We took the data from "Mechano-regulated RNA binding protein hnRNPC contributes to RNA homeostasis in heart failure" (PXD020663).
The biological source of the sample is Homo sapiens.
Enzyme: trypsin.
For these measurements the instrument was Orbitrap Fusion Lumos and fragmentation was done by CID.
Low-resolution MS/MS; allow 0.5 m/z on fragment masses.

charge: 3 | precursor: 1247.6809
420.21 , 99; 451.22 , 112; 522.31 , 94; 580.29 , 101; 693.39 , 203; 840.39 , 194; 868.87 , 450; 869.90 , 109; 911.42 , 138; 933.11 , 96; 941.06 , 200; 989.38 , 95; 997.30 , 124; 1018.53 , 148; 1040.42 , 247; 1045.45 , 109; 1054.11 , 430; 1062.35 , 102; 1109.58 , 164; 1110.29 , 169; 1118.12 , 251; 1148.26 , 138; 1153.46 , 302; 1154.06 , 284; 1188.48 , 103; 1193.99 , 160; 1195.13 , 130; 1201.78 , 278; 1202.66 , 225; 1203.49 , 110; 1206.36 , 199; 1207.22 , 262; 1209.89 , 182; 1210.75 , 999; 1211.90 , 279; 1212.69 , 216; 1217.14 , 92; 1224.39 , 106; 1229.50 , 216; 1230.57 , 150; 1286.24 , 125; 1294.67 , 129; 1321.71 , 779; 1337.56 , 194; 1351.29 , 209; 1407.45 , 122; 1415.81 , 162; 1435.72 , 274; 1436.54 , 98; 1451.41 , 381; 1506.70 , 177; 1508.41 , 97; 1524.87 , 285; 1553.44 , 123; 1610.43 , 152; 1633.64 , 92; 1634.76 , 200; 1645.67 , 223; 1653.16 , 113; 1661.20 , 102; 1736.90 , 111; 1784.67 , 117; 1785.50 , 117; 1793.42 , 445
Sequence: unassigned